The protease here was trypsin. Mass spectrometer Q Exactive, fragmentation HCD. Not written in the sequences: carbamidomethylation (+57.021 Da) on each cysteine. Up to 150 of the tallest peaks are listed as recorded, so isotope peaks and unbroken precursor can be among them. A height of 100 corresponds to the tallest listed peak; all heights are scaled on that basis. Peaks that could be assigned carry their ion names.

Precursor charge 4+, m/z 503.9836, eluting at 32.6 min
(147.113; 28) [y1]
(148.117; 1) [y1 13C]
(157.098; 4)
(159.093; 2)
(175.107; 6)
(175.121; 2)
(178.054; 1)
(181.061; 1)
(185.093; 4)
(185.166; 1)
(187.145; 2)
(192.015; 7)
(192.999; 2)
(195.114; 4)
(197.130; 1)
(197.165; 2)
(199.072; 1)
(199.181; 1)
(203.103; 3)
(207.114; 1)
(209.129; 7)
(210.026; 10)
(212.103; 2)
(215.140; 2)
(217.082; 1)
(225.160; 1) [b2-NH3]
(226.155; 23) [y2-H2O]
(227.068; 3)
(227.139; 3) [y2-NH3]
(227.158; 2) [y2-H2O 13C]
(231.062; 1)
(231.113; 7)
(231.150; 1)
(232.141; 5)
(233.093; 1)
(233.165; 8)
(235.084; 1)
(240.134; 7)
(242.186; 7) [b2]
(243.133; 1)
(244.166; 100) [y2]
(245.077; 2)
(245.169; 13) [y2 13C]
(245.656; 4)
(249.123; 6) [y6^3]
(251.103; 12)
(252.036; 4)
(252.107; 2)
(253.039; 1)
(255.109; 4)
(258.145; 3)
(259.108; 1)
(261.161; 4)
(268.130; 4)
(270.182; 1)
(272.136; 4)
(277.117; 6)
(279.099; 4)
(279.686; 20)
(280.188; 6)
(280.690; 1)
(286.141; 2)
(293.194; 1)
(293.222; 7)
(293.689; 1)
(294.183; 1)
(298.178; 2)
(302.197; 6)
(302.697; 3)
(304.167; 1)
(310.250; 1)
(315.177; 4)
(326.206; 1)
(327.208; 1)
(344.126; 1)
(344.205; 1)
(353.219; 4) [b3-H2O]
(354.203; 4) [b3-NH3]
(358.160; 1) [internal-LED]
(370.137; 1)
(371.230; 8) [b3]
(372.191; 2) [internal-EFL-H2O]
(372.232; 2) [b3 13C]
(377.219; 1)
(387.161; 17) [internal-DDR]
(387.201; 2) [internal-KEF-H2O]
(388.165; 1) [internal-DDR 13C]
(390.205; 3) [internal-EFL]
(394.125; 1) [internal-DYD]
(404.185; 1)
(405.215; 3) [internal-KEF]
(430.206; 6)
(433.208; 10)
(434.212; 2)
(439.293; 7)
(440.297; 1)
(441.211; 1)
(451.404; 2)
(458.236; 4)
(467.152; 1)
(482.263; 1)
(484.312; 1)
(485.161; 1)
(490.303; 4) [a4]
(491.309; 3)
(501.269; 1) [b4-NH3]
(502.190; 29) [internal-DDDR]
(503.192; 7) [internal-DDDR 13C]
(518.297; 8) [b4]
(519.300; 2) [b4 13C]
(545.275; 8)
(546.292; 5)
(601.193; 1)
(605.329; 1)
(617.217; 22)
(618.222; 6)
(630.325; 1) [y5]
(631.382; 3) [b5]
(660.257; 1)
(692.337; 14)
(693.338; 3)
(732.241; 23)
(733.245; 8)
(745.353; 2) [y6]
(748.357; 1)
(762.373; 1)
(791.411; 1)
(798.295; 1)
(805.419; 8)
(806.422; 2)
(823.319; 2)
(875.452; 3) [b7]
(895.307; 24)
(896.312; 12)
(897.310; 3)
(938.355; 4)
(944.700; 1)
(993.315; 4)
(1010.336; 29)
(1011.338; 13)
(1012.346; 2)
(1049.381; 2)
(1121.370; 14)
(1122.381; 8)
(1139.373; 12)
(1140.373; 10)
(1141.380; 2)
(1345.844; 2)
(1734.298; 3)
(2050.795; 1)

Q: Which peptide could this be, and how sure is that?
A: LKEFLEDYDDDRDDPK - 99%

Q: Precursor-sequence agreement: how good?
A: Error in ppm: +2.1 (calculated m/z 503.9825).

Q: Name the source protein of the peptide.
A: RNA-binding protein 25 (RBM25, P49756), residues 496 to 511.

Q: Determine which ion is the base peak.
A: The peak at m/z 244.166 is the ion y2, which here means the last 2 residues (PK), charge 1+.

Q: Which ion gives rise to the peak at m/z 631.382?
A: That's b5 at m/z 631.382, in other words the first 5 residues (LKEFL), charge 1+.